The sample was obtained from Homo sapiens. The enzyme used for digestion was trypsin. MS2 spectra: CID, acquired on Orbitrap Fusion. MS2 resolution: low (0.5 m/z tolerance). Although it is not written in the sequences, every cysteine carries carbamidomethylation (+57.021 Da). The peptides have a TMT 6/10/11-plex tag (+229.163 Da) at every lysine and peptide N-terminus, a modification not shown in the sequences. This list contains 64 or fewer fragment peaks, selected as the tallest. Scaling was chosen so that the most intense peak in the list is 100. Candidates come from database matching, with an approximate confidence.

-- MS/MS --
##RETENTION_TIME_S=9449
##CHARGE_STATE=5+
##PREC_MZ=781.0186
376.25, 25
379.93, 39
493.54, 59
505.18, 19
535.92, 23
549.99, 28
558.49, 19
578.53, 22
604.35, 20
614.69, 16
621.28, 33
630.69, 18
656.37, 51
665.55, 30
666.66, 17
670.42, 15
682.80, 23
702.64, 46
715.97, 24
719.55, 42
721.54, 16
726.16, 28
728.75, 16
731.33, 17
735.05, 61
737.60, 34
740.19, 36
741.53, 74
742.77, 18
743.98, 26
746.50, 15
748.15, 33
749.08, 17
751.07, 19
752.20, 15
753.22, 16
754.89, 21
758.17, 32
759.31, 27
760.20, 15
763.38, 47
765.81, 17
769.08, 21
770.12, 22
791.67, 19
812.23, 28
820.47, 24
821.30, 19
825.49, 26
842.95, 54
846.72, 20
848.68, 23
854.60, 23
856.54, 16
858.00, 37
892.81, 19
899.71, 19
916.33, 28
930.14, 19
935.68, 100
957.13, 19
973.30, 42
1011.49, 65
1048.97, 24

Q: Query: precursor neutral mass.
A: The expression (m/z − 1.00728) × 5 evaluates to 3900.057 Da.

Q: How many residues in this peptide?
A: 30 residues.

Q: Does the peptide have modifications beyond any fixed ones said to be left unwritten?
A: The answer is no.

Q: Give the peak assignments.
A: 376.25 -> y1 +K; 505.18 -> y2 +E; 604.35 -> y3 +V; 719.55 -> y4 +D; 856.54 -> y5 +H; 558.49 -> y7(2+) +VC; 665.55 -> y9(2+) +VD; 621.28 -> b3 +DYI; 758.17 -> b4 +H; 379.93 -> b4(2+); 493.54 -> b6(2+) +IN; 549.99 -> b7(2+) +I; 578.53 -> b8(2+) +G; 670.42 -> b10(2+) +AL; 735.05 -> b11(2+) +E; 791.67 -> b12(2+) +L; 702.64 -> b17(3+); 740.19 -> b18(3+) +I

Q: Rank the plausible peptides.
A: DYIHINIGALELSANHNILQIVDVCHDVEK
Certainty: secure

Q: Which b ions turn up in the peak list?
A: b3, b4, b6, b7, b8, b10, b11, b12, b17 and b18.